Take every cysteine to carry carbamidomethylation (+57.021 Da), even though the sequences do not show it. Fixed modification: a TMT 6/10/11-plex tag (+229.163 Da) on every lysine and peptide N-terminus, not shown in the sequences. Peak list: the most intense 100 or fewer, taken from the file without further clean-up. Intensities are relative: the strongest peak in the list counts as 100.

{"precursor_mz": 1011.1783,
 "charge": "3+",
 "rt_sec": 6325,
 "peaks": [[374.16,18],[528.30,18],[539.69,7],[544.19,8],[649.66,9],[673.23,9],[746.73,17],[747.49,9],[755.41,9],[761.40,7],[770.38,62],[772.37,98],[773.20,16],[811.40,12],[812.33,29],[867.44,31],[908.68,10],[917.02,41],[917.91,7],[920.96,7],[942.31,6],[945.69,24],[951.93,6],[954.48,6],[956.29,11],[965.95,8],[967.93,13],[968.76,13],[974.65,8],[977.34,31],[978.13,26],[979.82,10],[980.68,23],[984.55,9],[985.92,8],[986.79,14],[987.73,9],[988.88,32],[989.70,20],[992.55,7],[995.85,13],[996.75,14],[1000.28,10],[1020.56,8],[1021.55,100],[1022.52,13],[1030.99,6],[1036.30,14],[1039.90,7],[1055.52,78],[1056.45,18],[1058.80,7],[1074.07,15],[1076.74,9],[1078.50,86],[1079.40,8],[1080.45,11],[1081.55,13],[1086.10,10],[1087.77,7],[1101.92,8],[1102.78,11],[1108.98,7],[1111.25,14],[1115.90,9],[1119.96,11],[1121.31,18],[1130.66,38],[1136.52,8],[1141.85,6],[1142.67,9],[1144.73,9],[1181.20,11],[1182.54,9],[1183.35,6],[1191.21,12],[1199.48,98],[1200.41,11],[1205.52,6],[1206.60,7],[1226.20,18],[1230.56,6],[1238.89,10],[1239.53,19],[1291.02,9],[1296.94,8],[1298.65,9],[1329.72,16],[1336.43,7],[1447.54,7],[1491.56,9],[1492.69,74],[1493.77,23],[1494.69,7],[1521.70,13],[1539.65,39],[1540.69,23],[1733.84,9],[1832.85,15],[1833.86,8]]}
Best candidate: GSP[Oxidation]GPP[Oxidation]GPIGPP[Oxidation]GFP[Oxidation]GAVGSP[Oxidation]GLP[Oxidation]GLQGER (very weak); or GSP[Oxidation]GPP[Oxidation]GPIGP[Oxidation]PGFP[Oxidation]GAVGSP[Oxidation]GLP[Oxidation]GLQGER (very weak)
Same sequence; the site is what is uncertain.
Fragment assignments for the first candidate: 374.16: b2 | 528.30: y10 2+ | 539.69: b10 2+ | 544.19: b4 | 761.40: y16-H2O 2+ | 770.38: y16 2+ | 772.37: y7 | 773.20: y7 M+1 | 811.40: b7 | 867.44: b17 2+ | 917.02: b18 2+ | 942.31: y9 | 945.69: b19 2+ | 977.34: y20 2+ | 988.88: b20 2+ | 1021.55: b9 | 1022.52: b9 M+1 | 1055.52: y10 | 1056.45: y10 M+1 | 1074.07: b22 2+ | 1078.50: b10 | 1079.40: b10 M+1 | 1101.92: y23-H2O 2+ | 1111.25: y23 2+ | 1130.66: b23 2+ | 1142.67: y11 | 1182.54: y12-NH3 | 1183.35: y12-NH3 M+1 | 1199.48: y12 | 1200.41: y12 M+1 | 1206.60: b25-H2O 2+ | 1298.65: y13 | 1329.72: y28 2+ | 1492.69: b14 | 1493.77: b14 M+1 | 1521.70: y16-H2O | 1539.65: y16 | 1540.69: y16 M+1 | 1733.84: b17 | 1832.85: b18 | 1833.86: b18 M+1

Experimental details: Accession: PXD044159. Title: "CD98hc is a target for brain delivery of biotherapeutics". The sample was obtained from Homo sapiens. Cleavage enzyme: trypsin. Setup: Orbitrap Fusion, CID. Low-resolution MS/MS; allow 0.5 m/z on fragment masses.